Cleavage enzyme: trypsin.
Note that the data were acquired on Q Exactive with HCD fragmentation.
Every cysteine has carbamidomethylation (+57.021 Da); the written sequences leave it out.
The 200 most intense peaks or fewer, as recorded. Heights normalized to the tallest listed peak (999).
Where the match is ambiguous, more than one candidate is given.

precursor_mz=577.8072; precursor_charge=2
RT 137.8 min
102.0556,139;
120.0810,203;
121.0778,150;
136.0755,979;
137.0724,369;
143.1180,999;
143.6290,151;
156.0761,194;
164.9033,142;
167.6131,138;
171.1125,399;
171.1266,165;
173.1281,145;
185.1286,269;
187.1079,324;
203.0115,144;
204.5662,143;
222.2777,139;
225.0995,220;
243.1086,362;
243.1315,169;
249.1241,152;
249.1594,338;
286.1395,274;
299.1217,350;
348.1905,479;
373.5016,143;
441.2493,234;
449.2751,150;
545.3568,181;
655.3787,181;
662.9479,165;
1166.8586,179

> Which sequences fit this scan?
GLDVDTLVVSH
Conf.: 99%

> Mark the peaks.
a2 143.1180
b2 171.1125
y2 243.1086
b3 286.1395
y4 441.2493
y2-18 225.0995
y1 156.0761
y6 655.3787

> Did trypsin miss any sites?
Zero missed sites.

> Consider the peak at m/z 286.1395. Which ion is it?
At m/z 286.1395: b3, corresponding to the first 3 residues (GLD), charge 1+.

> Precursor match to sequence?
Taking 577.8062 as the calculated m/z, the error equals +1.7 ppm.

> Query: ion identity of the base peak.
m/z 143.1180 is a2: the first 2 residues (GL), charge 1+, minus CO.